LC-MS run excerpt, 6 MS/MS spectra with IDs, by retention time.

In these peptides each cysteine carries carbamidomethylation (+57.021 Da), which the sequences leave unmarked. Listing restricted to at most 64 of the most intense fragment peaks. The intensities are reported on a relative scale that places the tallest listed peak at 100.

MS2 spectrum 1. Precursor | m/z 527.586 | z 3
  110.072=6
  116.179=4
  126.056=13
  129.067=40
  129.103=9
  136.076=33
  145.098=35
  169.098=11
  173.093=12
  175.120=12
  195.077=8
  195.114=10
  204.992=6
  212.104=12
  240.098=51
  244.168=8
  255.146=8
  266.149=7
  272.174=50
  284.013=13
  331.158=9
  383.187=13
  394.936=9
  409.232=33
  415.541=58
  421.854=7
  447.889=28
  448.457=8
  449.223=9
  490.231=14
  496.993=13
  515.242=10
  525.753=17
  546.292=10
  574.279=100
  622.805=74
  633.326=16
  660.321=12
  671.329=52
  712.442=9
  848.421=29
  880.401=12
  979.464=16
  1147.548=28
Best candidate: [-17.0265]-QQPPPAMSQSHHPR [secure, 99%]
Annotated peaks:
- y(1), 175.120
- y(2), 272.174
- y(3), 409.232
- y(4), 546.292
- y(5), 633.326
- y(7), 848.421
- y(8), 979.464
- y(8)²⁺, 490.231
- y(9)²⁺, 525.753
- y(10), 1147.548
- y(10)²⁺, 574.279
- y(11)²⁺, 622.805
- y(11)³⁺, 415.541
- y(12)²⁺, 671.329
- y(12)³⁺, 447.889
- b(2), 240.098
- y(2)-NH3, 255.146
- a(2), 212.104
- internal PA, 169.098
- internal PP, 195.114
- internal PPA, 266.149
- immonium H, 110.072

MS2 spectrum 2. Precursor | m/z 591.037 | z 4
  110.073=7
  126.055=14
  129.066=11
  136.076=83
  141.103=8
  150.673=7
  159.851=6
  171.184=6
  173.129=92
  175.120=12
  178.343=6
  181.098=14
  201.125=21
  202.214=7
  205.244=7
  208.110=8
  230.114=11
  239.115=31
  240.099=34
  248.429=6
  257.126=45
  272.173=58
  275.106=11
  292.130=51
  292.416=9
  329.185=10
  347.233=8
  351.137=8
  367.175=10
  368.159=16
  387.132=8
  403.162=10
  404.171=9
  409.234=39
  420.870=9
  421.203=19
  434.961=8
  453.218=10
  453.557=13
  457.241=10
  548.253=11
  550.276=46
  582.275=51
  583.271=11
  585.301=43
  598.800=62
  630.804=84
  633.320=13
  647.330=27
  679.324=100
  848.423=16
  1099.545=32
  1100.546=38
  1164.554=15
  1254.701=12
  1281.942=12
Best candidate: SLQQQYQQPPPAM[+15.9949]SQSHHPR [secure, 99%]
Annotated peaks:
- y(1), 175.120
- y(2), 272.173
- y(3), 409.234
- y(5), 633.320
- y(7), 848.423
- y(10)²⁺, 582.275
- y(11)²⁺, 630.804
- y(11)³⁺, 420.870
- y(12)²⁺, 679.324
- y(12)³⁺, 453.218
- b(2), 201.125
- b(3), 329.185
- b(4), 457.241
- b(5), 585.301
- y(10)-CH4SO, 1099.545
- y(10)-CH4SO²⁺, 550.276
- y(11)-CH4SO²⁺, 598.800
- y(12)-CH4SO²⁺, 647.330
- a(2), 173.129
- internal QQ, 257.126
- internal QY, 292.130
- immonium H, 110.073
- immonium Y, 136.076
- y(10)-CH4SO iso1, 1100.546

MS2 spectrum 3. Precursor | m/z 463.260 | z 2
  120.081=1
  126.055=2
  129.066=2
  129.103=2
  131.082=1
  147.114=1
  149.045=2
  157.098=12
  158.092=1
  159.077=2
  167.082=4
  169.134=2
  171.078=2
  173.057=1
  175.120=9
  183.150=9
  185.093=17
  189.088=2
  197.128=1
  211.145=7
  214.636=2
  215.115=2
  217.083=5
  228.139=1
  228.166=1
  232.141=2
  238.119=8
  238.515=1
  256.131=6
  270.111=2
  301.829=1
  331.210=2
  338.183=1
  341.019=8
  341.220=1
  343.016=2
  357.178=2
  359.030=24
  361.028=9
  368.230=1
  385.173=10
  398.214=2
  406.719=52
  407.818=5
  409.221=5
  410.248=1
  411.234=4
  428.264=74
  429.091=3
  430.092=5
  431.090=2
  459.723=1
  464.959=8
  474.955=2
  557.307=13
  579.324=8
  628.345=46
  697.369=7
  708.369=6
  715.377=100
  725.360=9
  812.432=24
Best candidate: IPSAEPVGR [secure, 99%]
Annotated peaks:
- y(1), 175.120
- y(2), 232.141
- y(3), 331.210
- y(4), 428.264
- y(4)²⁺, 214.636
- y(5), 557.307
- y(6), 628.345
- y(7), 715.377
- y(8), 812.432
- y(8)²⁺, 406.719
- b(2), 211.145
- y(1)-NH3, 158.092
- y(2)-NH3, 215.115
- y(4)-NH3, 411.234
- y(7)-H2O, 697.369
- a(2), 183.150
- internal VG-CO, 129.103
- internal SA-CO, 131.082
- internal VG, 157.098
- internal SA, 159.077
- internal PS-H2O, 167.082
- internal PV-CO, 169.134
- internal PS, 185.093
- internal PV, 197.128
- internal PSA-H2O, 238.119
- internal PSA, 256.131
- internal PSAE, 385.173

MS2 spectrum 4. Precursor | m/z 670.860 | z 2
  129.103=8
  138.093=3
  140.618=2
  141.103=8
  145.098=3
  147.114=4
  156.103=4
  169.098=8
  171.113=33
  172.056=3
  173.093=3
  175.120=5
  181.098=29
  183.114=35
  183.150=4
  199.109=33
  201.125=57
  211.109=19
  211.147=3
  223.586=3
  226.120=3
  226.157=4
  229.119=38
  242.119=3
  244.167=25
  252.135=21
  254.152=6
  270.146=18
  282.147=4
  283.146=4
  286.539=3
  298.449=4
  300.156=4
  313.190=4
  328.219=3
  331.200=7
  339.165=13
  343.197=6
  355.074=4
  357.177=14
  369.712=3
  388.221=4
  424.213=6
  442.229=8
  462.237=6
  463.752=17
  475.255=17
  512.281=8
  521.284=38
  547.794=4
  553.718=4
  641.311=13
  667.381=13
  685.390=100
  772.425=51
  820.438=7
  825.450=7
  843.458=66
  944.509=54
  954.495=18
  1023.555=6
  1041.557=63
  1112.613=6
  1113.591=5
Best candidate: EVAPTASPLSGSPK [secure, 99%]
Annotated peaks:
- y(1), 147.114
- y(2), 244.167
- y(3), 331.200
- y(4), 388.221
- y(5), 475.255
- y(7), 685.390
- y(7)²⁺, 343.197
- y(8), 772.425
- y(9), 843.458
- y(10), 944.509
- y(11), 1041.557
- y(11)²⁺, 521.284
- y(12), 1112.613
- b(2), 229.119
- b(3), 300.156
- y(1)-H2O, 129.103
- y(2)-H2O, 226.157
- y(3)-H2O, 313.190
- y(7)-H2O, 667.381
- y(9)-H2O, 825.450
- y(10)-H2O²⁺, 463.752
- y(11)-H2O, 1023.555
- y(11)-H2O²⁺, 512.281
- y(12)-H2O²⁺, 547.794
- b(2)-H2O, 211.109
- b(3)-H2O, 282.147
- a(2), 201.125
- internal AP-CO, 141.103
- internal TA-CO, 145.098
- internal AP, 169.098
- internal VA, 171.113
- internal TA, 173.093
- internal PT-H2O, 181.098
- internal PL-CO, 183.150
- internal PT, 199.109
- internal PL, 211.147
- internal APT-H2O, 252.135
- internal APT, 270.146
- internal PTAS, 357.177
- internal PLSGS, 442.229

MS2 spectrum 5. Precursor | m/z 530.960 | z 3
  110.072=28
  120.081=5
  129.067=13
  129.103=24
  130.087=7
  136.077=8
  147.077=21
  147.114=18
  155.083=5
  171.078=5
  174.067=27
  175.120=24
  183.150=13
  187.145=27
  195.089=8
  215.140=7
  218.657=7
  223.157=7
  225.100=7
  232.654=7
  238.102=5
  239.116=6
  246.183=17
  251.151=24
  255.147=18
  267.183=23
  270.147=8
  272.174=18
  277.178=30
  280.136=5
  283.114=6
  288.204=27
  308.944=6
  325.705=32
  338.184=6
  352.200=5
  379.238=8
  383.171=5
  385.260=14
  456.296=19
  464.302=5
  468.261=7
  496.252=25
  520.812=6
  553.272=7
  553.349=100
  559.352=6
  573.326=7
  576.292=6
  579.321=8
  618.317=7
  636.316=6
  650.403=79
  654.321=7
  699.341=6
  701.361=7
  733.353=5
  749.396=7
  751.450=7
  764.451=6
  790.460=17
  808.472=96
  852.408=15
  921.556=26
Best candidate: SSLGTSHLGTPPALPR [secure, 99%]
Annotated peaks:
- y(1), 175.120
- y(2), 272.174
- y(3), 385.260
- y(4), 456.296
- y(5), 553.349
- y(5)²⁺, 277.178
- y(6), 650.403
- y(6)²⁺, 325.705
- y(7), 751.450
- y(8), 808.472
- y(9), 921.556
- y(11)²⁺, 573.326
- y(2)-NH3, 255.147
- y(8)-H2O, 790.460
- y(10)-H2O²⁺, 520.812
- b(3)-H2O, 270.147
- a(2), 147.077
- internal HL-CO, 223.157
- internal SH, 225.100
- internal HL, 251.151
- internal SHL, 338.184
- internal PPAL, 379.238
- internal GTSH, 383.171
- immonium H, 110.072

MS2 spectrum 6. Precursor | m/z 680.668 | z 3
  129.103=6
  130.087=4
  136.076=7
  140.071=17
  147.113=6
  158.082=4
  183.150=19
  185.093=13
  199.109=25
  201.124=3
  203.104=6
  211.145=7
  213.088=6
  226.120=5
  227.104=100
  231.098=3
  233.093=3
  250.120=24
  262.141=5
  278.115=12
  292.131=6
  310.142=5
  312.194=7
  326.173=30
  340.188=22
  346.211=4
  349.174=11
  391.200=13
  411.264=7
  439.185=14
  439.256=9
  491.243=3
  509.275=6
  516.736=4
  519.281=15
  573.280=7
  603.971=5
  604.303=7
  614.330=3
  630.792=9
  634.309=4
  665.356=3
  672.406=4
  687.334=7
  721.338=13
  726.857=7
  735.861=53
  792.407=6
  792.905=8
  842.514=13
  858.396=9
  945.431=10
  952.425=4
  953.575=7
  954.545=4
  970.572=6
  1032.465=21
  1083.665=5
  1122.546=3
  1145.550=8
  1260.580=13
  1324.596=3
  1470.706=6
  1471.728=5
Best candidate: Q[+0.9840]TPEIPIDISSHSDGLSDK [secure, 99%]
Annotated peaks:
- y(1), 147.113
- y(2), 262.141
- y(3), 349.174
- y(5), 519.281
- y(6), 634.309
- y(7), 721.338
- y(8), 858.396
- y(9), 945.431
- y(10), 1032.465
- y(10)²⁺, 516.736
- y(11), 1145.550
- y(11)²⁺, 573.280
- y(12), 1260.580
- y(12)²⁺, 630.792
- y(13)²⁺, 687.334
- y(14), 1470.706
- y(14)²⁺, 735.861
- y(15)²⁺, 792.407
- y(17)³⁺, 603.971
- b(2), 231.098
- y(1)-H2O, 129.103
- y(1)-NH3, 130.087
- y(14)-H2O²⁺, 726.857
- b(2)-H2O, 213.088
- b(3)-H2O, 310.142
- b(4)-H2O, 439.185
- a(2), 203.104
- internal PID, 326.173
- internal PEI, 340.188
- internal IPID, 439.256
- internal PEIPID, 665.356
- y(17)³⁺ iso1, 604.303
- y(15)²⁺ iso1, 792.905

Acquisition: Sample: Homo sapiens. Precursors were fragmented using HCD.